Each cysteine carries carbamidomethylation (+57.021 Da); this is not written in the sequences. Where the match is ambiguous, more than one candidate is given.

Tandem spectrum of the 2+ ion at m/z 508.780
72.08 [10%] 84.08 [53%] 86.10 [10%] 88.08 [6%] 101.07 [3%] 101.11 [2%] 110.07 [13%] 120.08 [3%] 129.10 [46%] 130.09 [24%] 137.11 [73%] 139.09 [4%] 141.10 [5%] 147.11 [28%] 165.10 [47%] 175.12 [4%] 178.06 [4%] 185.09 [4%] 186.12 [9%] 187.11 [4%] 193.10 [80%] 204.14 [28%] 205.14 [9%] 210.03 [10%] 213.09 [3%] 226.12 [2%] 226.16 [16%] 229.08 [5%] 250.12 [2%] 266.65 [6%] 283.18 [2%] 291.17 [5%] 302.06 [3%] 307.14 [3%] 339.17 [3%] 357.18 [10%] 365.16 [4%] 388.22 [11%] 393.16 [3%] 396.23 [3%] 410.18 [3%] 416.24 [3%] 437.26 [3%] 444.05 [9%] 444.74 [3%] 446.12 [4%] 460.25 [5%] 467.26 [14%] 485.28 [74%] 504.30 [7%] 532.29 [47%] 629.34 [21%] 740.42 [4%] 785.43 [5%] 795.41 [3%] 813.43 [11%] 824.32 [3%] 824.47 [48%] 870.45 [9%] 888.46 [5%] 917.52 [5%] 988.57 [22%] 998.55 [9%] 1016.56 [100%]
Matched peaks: Imm-K-NH3 (84.08), Imm-L/I (86.10), Imm-K (101.11), y1-H2O (129.10), y1-NH3 (130.09), y1 (147.11), y2-H2O (186.12), y2-NH3 (187.11), y2 (204.14), y5^2+ (266.65), b3-H2O (339.17), b3 (357.18), b4-H2O (467.26), b4 (485.28), y5 (532.29), a7 (785.43), b7-H2O (795.41), b7 (813.43), b8 (870.45), precursor (1016.56)
Ranking:
  (+42.01)-SNIKAAWGK, probability 0.90
Mods: acetylation on the N-terminus
Formula: C46H73N13O13
Explained intensity: 50%
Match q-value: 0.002
Order not fixed by the main ion series: S1-I3, A5-W7

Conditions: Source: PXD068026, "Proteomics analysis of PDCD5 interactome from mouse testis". Organism: Mus musculus. Conditions of this sample: material: testis; genotype: wild type; extract: PDCD5 immunoprecipitate. Peptides were produced with trypsin as the protease. The instrument in this experiment was Q Exactive Plus. Where isotope peaks gave a fragment's charge, it was converted to its singly charged m/z.